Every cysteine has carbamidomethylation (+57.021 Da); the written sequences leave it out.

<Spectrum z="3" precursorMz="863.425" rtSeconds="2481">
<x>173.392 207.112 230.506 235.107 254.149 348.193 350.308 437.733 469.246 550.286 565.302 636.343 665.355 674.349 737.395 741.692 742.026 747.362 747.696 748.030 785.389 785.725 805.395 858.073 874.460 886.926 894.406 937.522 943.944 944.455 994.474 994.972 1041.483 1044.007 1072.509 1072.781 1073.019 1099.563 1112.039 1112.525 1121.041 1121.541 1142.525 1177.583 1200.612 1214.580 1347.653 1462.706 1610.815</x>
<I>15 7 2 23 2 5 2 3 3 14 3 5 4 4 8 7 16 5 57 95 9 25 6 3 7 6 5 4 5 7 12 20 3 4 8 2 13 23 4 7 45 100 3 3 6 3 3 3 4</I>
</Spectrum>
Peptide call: YALPGVTNYFDFTPQHTASFVGR, near certain
Mods: none
Intensity explained: 85%
Bonds covered: 16 of 22
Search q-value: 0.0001
Neutral mass: 2587.253 Da
Order taken from the database: Y1-A2, P14-Q15, S19-R23
Annotation: 207.112 [a2+]; 235.107 [b2+]; 254.149 [int PGV]; 348.193 [b3+]; 437.733 [y8++]; 550.286 [y10++]; 565.302 [y5+]; 636.343 [y6+]; 674.349 [y12++]; 737.395 [y7+]; 747.696 [y20+++]; 748.030 [y20+++ 13C]; 785.389 [y21+++]; 785.725 [y21+++ 13C]; 805.395 [y14++]; 874.460 [y8+]; 886.926 [y15++]; 943.944 [y16++]; 994.474 [y17++]; 994.972 [y17++ 13C]; 1044.007 [y18++]; 1072.509 [y19++]; 1073.019 [y19++ 13C]; 1099.563 [y10+]; 1112.039 [y20-H2O++]; 1112.525 [y20-NH3++]; 1121.041 [y20++]; 1121.541 [y20++ 13C]; 1177.583 [y21++]; 1200.612 [y11+]; 1462.706 [y13+]

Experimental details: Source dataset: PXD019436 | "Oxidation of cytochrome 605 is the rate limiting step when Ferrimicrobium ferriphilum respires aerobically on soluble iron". Sample: Ferrimicrobium acidiphilum DSM 19497. Recorded for this sample: run type: fraction series; strain: DSM 19497; material: cells; fraction: basic reverse phase fraction 05. The digest was prepared with trypsin. Instrument: Orbitrap Fusion; fragmentation: HCD.